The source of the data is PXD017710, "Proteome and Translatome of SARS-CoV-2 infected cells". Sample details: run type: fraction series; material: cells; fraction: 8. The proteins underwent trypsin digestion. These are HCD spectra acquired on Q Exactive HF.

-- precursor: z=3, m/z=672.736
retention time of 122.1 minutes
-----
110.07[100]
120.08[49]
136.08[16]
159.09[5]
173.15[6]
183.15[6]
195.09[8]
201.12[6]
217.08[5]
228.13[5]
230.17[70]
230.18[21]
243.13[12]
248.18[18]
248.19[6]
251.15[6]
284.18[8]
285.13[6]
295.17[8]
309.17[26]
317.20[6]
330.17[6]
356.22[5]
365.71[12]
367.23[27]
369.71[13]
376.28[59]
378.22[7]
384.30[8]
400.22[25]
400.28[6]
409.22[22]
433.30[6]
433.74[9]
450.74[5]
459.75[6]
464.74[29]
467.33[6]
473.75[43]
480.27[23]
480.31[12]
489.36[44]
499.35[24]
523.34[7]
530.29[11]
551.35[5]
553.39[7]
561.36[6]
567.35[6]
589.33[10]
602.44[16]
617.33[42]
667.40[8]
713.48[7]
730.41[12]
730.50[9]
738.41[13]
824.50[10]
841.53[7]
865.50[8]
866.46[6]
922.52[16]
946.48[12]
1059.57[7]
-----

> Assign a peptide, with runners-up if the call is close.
{"(+229.16)-SYHLSELVQQILK(+229.16)": "99%"}

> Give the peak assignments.
110.07 = H immonium | 136.08 = Y immonium | 201.12 = internal-LS | 217.08 = internal-SE | 228.13 = internal-VQ | 230.17 = tag ion | 243.13 = internal-EL | 251.15 = internal-HL | 309.17 = b(3)(2+) | 317.20 = b(1) | 330.17 = internal-LSE | 365.71 = b(4)(2+) | 376.28 = y(1) | 400.22 = b(5)-18(2+) | 409.22 = b(5)(2+) | 464.74 = b(6)-18(2+) | 473.75 = b(6)(2+) | 480.27 = b(2) | 489.36 = y(2) | 530.29 = b(7)(2+) | 589.33 = a(3) | 602.44 = y(3) | 617.33 = b(3) | 713.48 = y(4)-17 | 730.41 = b(4) | 730.50 = y(4) | 841.53 = y(5)-17 | 946.48 = b(6) | 1059.57 = b(7)

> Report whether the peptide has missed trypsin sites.
No.